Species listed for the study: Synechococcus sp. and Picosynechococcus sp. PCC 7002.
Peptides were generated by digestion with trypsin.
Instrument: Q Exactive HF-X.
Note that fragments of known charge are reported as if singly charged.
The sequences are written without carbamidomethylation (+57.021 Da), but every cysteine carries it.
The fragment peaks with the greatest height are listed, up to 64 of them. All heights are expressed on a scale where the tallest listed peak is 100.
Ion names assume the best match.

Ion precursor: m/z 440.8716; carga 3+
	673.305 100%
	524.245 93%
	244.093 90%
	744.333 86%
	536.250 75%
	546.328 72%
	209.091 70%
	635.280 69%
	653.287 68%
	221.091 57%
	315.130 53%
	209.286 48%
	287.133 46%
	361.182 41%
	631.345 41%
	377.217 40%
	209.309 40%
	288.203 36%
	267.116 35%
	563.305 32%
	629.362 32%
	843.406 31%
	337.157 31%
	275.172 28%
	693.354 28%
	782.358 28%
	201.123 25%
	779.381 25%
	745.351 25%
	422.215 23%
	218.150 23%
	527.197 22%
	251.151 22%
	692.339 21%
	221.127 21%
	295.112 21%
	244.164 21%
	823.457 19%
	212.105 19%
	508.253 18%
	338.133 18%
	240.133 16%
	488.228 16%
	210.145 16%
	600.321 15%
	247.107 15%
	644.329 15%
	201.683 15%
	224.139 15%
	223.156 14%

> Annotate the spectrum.
y2 +AK 218.15, y5 +GCT 536.25, y6 +H 673.31, y6++ 337.16, y7 +A 744.33, y8 +V 843.41, y8++ 422.22, b2 +YG 221.09, y2-NH3 201.12, GAD internal 244.09, GADA internal 315.13

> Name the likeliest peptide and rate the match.
1. YGADAVAHGCTAK: 0.99